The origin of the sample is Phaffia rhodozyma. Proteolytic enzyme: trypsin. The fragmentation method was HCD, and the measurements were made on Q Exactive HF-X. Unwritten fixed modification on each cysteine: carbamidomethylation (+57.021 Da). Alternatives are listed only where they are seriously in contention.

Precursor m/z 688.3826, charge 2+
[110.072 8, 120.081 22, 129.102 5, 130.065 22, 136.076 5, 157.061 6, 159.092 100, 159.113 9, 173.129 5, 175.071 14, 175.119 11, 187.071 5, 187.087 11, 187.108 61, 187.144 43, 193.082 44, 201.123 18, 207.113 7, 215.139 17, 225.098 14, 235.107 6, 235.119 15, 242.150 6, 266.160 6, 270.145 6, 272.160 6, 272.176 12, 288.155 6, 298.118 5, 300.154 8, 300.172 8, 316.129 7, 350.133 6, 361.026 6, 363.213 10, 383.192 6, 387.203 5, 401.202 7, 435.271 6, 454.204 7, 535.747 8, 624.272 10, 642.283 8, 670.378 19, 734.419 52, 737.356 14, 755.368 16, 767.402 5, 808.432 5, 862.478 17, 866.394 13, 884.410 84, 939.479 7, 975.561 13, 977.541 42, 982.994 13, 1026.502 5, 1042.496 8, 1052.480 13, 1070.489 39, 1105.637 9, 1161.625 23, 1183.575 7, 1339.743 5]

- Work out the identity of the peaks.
  175.12 [y1] | 734.42 [y6] | 862.48 [y7] | 975.56 [y8] | 1161.63 [y10] | 215.14 [b2] | 272.16 [b3] | 401.20 [b4] | 383.19 [b4-H2O] | 187.14 [a2] | 300.15 [int(LGE)] | 136.08 [Y immonium]

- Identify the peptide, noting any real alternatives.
  TLGELQPSYVIR
ID confidence: 99%
Apparently also in the isolation window: VSFDFEPHKPINTTLYR, charge 3, m/z 688.69; its peaks: 187.11 [b2] | 767.40 [y6] | 977.54 [y8] | 1105.64 [y9] | 1339.74 [y11]